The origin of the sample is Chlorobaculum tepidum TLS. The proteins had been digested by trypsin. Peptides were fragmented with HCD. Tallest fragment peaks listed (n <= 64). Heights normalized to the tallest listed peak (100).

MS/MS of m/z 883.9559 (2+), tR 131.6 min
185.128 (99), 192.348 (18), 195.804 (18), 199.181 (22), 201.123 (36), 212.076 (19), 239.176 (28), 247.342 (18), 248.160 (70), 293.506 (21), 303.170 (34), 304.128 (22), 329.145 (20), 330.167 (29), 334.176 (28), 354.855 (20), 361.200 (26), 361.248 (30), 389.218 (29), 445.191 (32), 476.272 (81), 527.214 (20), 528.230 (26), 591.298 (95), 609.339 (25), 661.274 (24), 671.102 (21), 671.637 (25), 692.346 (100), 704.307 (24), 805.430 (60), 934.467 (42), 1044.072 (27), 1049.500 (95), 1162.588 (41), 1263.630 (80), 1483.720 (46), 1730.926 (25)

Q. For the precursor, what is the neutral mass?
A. The calculation (m/z − 1.00728) × 2 returns 1765.897 Da.

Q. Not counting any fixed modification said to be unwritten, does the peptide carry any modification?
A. Yes, it carries deamidation on N12.

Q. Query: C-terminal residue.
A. K, lysine.

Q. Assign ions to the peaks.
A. 185.128: b2, 248.160: y2, 330.167: internal-TLD, 361.248: y3, 445.191: internal-ITN[Deamidated]D, 476.272: y4, 591.298: y5, 692.346: y6, 805.430: y7, 934.467: y8, 1049.500: y9, 1162.588: y10, 1263.630: y11, 1483.720: y13

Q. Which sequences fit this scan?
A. LAVGYTLDEITN[Deamidated]DITK
Probability: 0.99